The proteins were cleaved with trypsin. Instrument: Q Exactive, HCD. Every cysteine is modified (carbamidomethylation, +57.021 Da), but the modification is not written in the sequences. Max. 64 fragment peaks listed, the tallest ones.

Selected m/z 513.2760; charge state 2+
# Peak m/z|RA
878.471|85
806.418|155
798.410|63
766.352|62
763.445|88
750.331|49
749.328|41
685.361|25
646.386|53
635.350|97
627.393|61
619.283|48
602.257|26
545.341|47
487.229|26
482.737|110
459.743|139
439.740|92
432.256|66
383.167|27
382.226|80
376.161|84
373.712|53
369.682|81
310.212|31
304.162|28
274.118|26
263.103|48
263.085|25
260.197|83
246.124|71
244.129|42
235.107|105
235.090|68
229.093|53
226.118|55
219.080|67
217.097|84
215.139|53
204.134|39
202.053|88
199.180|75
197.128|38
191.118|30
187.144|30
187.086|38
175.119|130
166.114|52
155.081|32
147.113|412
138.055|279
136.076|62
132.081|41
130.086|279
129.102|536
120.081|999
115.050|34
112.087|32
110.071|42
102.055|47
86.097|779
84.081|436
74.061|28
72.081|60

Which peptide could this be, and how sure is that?
FDKNNFIK
Certainty: 99%
Close rivals: none

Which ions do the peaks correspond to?
Imm-K-NH3 at 84.08, Imm-L/I at 86.10, Imm-F at 120.08, y1-H2O at 129.10, y1-NH3 at 130.09, y1 at 147.11, NN internal at 229.09, a2 at 235.11, DK internal at 244.13, y2 at 260.20, b2 at 263.10, y6-NH3++ at 373.71, NNF internal at 376.16, y6++ at 382.23, y7++ at 439.74, b4-H2O at 487.23, b5-NH3 at 602.26, b5 at 619.28, y5 at 635.35, b6-NH3 at 749.33, y6 at 763.45, b6 at 766.35, y7 at 878.47

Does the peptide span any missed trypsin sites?
The enzyme failed to cut after K3, giving a count of 1.